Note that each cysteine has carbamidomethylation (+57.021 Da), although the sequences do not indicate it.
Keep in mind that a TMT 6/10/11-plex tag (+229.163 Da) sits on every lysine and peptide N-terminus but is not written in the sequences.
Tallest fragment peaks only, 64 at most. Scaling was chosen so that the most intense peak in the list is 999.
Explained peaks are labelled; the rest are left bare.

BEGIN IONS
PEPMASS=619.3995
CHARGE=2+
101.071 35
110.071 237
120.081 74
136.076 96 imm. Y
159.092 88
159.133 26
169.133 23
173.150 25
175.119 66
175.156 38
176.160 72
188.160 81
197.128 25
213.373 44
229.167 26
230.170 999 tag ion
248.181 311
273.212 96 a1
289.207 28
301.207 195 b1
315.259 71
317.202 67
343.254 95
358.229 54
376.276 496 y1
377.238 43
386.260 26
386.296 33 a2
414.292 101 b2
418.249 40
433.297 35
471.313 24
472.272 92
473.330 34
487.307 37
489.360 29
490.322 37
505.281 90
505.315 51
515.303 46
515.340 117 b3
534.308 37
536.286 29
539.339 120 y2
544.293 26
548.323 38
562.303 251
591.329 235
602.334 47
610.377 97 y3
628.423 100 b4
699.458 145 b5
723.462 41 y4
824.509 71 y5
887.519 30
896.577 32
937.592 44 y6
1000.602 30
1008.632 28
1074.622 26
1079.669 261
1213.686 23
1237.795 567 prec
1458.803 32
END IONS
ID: ALTLAYK
Confidence: 99%
Formula: C53[13C]8H102N10[15N]2O14; Monoisotopic mass: 1236.7848 Da; Error: -0.2 ppm; Explained intensity: 51%; Bonds covered: 6 of 6; Source protein: Bile salt-activated lipase (CEL, P19835); Residues: 285-291

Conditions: Sample species: Homo sapiens. Sample details: material: esophageal biopsy; multiplexed: Barrett's esophagus, paired adjacent normal and non-Barrett's control biopsies. The digestion used trypsin. Instrument = Q Exactive HF-X. Fragments with a clear isotope pattern were recalculated as singly charged ions.